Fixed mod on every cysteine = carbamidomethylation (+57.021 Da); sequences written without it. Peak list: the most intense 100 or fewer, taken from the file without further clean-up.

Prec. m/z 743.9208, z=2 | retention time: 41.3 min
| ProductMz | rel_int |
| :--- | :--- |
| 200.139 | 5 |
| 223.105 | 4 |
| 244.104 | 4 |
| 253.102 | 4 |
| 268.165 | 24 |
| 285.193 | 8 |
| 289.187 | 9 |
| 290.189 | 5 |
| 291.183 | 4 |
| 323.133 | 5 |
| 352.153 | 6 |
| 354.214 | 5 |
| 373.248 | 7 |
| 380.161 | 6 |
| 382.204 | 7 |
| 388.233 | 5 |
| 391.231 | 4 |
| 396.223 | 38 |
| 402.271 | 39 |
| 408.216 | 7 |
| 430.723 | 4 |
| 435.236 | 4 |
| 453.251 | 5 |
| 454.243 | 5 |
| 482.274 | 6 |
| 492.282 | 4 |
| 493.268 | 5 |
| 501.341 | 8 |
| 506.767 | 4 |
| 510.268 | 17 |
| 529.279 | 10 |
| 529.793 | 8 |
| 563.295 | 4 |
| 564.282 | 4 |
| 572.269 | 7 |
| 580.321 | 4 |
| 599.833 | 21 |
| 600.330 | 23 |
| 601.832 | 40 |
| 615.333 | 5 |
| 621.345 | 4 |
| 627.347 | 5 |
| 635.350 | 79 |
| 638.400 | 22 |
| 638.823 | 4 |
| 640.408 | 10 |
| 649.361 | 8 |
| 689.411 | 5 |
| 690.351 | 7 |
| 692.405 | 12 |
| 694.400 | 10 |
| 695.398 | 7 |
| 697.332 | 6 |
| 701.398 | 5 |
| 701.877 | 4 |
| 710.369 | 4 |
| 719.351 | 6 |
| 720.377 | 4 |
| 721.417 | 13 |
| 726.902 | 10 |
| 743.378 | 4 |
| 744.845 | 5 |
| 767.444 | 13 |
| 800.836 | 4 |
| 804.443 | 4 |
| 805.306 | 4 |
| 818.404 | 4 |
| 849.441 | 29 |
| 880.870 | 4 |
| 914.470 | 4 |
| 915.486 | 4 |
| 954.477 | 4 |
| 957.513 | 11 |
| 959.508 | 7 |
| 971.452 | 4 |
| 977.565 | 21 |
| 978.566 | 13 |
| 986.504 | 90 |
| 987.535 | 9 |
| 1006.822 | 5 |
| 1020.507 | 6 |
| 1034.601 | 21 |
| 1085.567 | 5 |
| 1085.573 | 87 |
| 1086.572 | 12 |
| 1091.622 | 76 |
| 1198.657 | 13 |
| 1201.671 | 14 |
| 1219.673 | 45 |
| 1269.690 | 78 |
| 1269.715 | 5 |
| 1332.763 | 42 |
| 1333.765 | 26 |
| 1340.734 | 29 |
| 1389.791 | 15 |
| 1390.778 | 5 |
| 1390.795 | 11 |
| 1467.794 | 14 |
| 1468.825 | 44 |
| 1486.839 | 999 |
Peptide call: PGLQGGPLEHVIAAK
Reliability: 0.99
Elemental formula: C67H111N19O19; Calculated mass: 1485.8304 Da; Intensity explained: 81%; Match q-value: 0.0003; Protein match: Serine hydroxymethyltransferase (glyA, Q9A8J6); Residues: 264-278; Measured neutral mass: 1485.827 Da; Stretches of unproven order: P7-L8
Annotated peaks: y3 (289.187); y4 (402.271); y5 (501.341); y6 (638.400); y7 (767.444); y10 (1034.601); y11 (1091.622); y12 (1219.673); y13 (1332.763); y14 (1389.791); b3 (268.165); b4 (396.223); b5 (453.251); b6 (510.268); b9 (849.441); b10 (986.504); b11 (1085.573); b12 (1198.657); b12 2+ (599.833); b13 (1269.690); b13 2+ (635.350); b14 (1340.734); y2-H2O (200.139); y12-H2O (1201.671); y12-NH3 2+ (601.832); b5-H2O (435.236); a6 (482.274); parent (1486.839); b12 2+ 13C (600.330); b11 13C (1086.572); y13 13C (1333.765); y14 13C (1390.795)

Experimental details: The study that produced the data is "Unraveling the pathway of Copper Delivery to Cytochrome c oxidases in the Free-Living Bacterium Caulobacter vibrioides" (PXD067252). In terms of species, the sample is from Caulobacter vibrioides NA1000. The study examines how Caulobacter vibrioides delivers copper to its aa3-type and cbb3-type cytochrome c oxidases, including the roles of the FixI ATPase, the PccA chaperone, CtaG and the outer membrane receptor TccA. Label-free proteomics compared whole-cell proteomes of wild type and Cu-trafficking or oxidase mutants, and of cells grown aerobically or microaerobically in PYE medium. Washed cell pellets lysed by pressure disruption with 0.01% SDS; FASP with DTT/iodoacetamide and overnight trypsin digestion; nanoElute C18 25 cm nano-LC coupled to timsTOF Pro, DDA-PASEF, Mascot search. Sample details: strain: NA1000; material: whole cells. For digestion, trypsin was used. Recorded on timsTOF Pro.